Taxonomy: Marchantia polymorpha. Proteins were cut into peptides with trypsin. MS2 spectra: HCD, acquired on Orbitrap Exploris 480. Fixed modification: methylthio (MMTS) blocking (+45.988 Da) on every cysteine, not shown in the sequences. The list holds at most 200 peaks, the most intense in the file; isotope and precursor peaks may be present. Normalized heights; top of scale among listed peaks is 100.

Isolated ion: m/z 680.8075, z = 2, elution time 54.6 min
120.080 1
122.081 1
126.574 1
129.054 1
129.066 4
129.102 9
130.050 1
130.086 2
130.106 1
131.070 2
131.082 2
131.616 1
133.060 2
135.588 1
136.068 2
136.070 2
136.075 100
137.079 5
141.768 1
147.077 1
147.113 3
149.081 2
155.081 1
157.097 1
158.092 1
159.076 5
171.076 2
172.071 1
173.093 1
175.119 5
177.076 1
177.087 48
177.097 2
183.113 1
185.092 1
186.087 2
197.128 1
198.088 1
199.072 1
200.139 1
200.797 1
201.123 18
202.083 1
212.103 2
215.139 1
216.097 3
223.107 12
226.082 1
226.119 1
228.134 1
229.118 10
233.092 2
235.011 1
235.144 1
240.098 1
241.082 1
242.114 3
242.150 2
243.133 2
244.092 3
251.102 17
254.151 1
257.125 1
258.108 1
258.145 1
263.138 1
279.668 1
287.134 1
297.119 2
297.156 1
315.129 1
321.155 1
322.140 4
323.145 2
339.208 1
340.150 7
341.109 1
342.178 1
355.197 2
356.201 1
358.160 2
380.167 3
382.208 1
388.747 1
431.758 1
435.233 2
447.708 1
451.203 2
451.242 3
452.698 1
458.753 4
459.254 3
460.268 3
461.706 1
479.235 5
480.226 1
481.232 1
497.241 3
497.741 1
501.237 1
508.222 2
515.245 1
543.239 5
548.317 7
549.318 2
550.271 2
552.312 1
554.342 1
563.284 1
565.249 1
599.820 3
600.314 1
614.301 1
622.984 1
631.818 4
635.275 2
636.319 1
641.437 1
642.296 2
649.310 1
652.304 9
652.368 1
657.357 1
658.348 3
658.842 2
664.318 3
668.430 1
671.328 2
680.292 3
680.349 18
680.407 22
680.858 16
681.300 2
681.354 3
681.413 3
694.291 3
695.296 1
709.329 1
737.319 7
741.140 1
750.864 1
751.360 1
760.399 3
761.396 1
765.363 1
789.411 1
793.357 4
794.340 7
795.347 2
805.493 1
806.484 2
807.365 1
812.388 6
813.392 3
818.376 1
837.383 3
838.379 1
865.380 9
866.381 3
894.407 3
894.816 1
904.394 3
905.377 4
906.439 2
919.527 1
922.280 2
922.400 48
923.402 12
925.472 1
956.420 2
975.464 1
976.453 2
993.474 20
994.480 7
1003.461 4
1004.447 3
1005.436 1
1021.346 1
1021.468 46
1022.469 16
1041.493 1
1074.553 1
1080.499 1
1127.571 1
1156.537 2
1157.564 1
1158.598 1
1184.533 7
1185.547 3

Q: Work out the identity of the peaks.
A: [(177.087, "y2"), (340.150, "y3"), (818.376, "y9"), (1003.461, "y11"), (229.118, "b2"), (358.160, "b3"), (543.239, "b5"), (737.319, "b7"), (794.340, "b8"), (865.380, "b9"), (922.400, "b10"), (461.706, "b10++"), (1021.468, "b11"), (1184.533, "b12"), (159.076, "y2-H2O"), (322.140, "y3-H2O"), (904.394, "b10-H2O"), (905.377, "b10-NH3"), (452.698, "b10-H2O++"), (1004.447, "b11-NH3"), (201.123, "a2"), (515.245, "a5"), (709.329, "a7"), (837.383, "a9"), (894.407, "a10"), (993.474, "a11"), (1156.537, "a12"), (129.066, "internal GA"), (129.102, "internal GV-CO"), (157.097, "internal GV"), (158.092, "internal NA-CO"), (186.087, "internal NA"), (215.139, "internal LE-CO"), (216.097, "internal EN-CO"), (223.107, "internal YS-CO"), (226.082, "internal EN-H2O"), (228.134, "internal AGV"), (233.092, "internal YS-H2O"), (235.144, "internal VY-CO"), (243.133, "internal LE"), (244.092, "internal EN"), (251.102, "internal YS"), (263.138, "internal VY"), (297.119, "internal ENA-H2O"), (315.129, "internal ENA"), (323.145, "internal NAH"), (380.167, "internal NAHG"), (136.075, "Imm-Y"), (130.106, "internal GV-CO isotope"), (137.079, "Imm-Y isotope"), (795.347, "b8 isotope"), (838.379, "a9 isotope"), (866.381, "b9 isotope"), (923.402, "b10 isotope"), (994.480, "a11 isotope"), (1022.469, "b11 isotope")]

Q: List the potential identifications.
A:
* DLENAHGGAGVYSA 0.99

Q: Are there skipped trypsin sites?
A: No missed cleavages.

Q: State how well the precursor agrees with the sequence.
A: Calculated m/z 680.8100 implies an error of -3.7 ppm.